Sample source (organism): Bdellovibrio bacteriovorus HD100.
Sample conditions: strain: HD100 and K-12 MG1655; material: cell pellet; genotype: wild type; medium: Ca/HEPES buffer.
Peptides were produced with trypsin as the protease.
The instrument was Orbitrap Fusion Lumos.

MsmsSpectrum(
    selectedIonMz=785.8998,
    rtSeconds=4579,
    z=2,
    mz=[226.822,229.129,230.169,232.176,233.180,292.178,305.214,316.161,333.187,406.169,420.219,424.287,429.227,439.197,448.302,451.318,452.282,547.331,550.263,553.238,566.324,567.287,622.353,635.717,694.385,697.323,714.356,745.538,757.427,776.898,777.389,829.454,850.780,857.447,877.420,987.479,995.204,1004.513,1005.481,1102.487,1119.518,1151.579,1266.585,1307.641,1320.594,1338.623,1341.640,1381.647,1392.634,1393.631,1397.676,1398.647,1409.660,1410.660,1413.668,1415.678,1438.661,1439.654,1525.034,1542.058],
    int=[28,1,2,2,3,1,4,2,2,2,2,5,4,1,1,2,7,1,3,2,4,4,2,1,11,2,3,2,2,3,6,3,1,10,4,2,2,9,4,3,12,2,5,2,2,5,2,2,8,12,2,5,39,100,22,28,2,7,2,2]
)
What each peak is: 333.187 -> y3 +SAR, 420.219 -> y4 +S, 567.287 -> y5 +F, 714.356 -> y6 +F, 877.420 -> y7 +Y, 1005.481 -> y8 +Q, 1119.518 -> y9 +N, 452.282 -> b1 +[+304.2071]-F, 566.324 -> b2 +N, 694.385 -> b3 +Q, 857.447 -> b4 +Y, 1004.513 -> b5 +F, 1151.579 -> b6 +F, 229.129 -> y2-NH3, 316.161 -> y3-NH3, 550.263 -> y5-NH3, 697.323 -> y6-NH3, 1102.487 -> y9-NH3, 987.479 -> b5-NH3, 1307.641 -> b8-H2O, 424.287 -> a1, 829.454 -> a4, 776.898 -> parent-H2O 2+, 777.389 -> parent-NH3 2+, 406.169 -> int NQY, 439.197 -> int QYF, 553.238 -> int NQYF, 305.214 -> tag ion
Sequence: [+304.2071]-FNQYFFSSAR
P(correct): 99%
Calculated mass: 1569.7901 Da
Intensity explained: 27%
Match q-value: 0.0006
From protein: Uncharacterized protein (Bd2043, Q6MLG8)
Position in protein: 107-116
Organism: Bdellovibrio bacteriovorus
Stretches of unproven order: S8-R10